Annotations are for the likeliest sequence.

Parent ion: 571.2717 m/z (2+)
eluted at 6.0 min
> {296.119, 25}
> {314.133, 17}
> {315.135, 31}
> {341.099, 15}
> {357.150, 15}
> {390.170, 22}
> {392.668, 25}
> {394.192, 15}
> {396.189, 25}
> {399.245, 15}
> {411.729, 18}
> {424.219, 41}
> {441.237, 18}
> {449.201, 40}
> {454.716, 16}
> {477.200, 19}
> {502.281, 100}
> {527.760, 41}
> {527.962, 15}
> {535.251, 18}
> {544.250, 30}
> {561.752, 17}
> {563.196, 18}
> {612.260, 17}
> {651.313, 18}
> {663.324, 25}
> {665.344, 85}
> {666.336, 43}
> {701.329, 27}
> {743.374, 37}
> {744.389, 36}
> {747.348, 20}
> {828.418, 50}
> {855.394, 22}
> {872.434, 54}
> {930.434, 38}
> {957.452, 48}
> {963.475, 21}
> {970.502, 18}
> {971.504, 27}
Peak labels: 314.13 is b3, 449.20 is a4, 477.20 is b4, 502.28 is y4, 527.76 is y8²⁺, 665.34 is y5, 828.42 is y6, 957.45 is y7
Potential peptides: {"SPEYYPVMR": 0.99}
Formula: C52H76N12O15S | Calculated mass: 1140.5274 Da | Precursor error: +1.3 ppm | Share of listed intensity explained: 34% | Cleavages seen: 5 of 8 | From protein: Alpha-galactosidase (CHGG_05660, Q2H6Q5) | Order taken from the database: P6-R9

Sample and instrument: Biological source: Chaetomium globosum. Activity-based probe pull-down of xylanases from the secretome of Chaetomium globosum grown on arabinoxylan. Biotinylated probe 3-Bio was compared with a DMSO control to find arabinoxylan-specific xylanases by streptavidin enrichment and LC-MS/MS. The sample: material: secretome; medium: Mandels medium with 10 g/L arabinoxylan; extract: streptavidin bead pull-down, tryptic digest. Proteins were subjected to digestion with trypsin. The experiment used timsTOF HT as its mass spectrometer.